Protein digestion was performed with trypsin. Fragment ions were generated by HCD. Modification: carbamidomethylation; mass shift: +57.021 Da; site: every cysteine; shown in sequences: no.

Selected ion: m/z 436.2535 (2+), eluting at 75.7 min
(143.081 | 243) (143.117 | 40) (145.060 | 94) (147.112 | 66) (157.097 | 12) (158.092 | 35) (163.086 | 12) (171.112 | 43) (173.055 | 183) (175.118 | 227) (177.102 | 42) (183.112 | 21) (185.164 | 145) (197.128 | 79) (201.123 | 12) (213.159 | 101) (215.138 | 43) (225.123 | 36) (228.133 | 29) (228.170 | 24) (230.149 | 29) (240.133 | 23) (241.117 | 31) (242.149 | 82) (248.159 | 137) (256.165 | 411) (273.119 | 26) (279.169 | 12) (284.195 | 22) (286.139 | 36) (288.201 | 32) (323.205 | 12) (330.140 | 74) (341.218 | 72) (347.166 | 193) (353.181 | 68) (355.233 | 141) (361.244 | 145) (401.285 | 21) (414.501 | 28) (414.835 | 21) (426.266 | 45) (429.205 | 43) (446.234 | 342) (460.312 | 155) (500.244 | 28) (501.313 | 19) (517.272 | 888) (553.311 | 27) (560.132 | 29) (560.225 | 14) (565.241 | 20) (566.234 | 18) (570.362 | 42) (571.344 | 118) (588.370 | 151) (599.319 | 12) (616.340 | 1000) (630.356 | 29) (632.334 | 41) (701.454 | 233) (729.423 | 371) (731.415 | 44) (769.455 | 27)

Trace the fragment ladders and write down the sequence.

The neutral mass is 870.492 Da for the 2+ precursor at m/z 436.2535.

Starting from water plus a proton (19.018), the y series reads from the C-terminus:
y1 175.118: +156.100 = R
y3 347.166: +172.048 = a gap that could be D + G
y4 446.234: +99.068 = V
y5 517.272: +71.038 = A
y6 616.340: +99.068 = V
y7 729.423: +113.083 = L/I
Remaining mass between the last y ion and MH+: 142.08 = a mass that would fit A + A

In the b series, reading runs from the N-terminus and begins at a proton (1.007):
b 143.081: +142.074 = a mass that would fit A + A
b 256.165: +113.084 = L/I
b 355.233: +99.068 = V
b 426.266: +71.033 = A

These steps get as far as <142.074>LVAV<172.048>R, leaving the gaps open. Each L may be isoleucine.

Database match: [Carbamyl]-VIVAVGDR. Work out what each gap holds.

142.074: [Carbamyl]-V, 142.074 by calculation
172.048: GD, 172.048 by calculation
Its calculated mass is 870.492 Da, and the precursor gives 870.492.

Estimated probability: 99%
Marked peaks: 143.081 is b1+ | 143.117 is internal VA-CO | 145.060 is internal GD-CO | 157.097 is internal VG | 158.092 is y1-NH3+ | 171.112 is internal VA | 173.055 is internal GD | 175.118 is y1+ | 185.164 is internal IV-CO | 213.159 is internal IV | 228.133 is internal AVG | 228.170 is a2+ | 256.165 is b2+ | 273.119 is y2-NH3+ | 284.195 is internal IVA | 330.140 is y3-NH3+ | 347.166 is y3+ | 355.233 is b3+ | 426.266 is b4+ | 429.205 is y4-NH3+ | 446.234 is y4+ | 500.244 is y5-NH3+ | 517.272 is y5+ | 616.340 is y6+ | 729.423 is y7+